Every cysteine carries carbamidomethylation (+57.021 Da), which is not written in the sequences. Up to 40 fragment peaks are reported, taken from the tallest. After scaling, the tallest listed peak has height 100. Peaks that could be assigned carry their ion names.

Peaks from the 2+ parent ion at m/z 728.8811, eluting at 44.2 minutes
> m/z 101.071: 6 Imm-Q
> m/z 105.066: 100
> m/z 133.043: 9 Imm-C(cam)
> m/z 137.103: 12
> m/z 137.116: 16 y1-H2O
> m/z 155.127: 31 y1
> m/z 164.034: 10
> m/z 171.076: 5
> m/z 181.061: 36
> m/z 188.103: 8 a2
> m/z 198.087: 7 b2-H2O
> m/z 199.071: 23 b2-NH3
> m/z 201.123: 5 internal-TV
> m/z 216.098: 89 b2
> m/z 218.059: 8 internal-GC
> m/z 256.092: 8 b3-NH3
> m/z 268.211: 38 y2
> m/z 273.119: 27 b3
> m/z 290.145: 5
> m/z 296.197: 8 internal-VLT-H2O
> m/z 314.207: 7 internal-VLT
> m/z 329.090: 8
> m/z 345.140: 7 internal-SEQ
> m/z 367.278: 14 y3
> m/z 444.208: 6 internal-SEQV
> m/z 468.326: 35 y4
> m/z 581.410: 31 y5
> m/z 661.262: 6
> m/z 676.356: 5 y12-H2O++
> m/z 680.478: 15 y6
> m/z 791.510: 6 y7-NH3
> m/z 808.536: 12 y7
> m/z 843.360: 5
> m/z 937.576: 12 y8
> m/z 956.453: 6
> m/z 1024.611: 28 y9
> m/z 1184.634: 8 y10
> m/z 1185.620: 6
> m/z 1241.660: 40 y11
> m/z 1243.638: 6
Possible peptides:
* SQGCSEQVLTVLK[+8.0142]: 99%
Intensity explained: 71%
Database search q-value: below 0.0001
Residues the ladder does not order: S1-Q2

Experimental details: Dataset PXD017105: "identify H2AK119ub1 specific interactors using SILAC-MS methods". Source organism: Homo sapiens. Sample details: strain: HEK293T; material: nuclear extract pull-down; extract: mononucleosome pull-down, in-gel digest; bait: H2AK119ub1 mononucleosome and unmodified H2A mononucleosome mixed. Digested with trypsin. Which instrument and fragmentation? Q Exactive and HCD.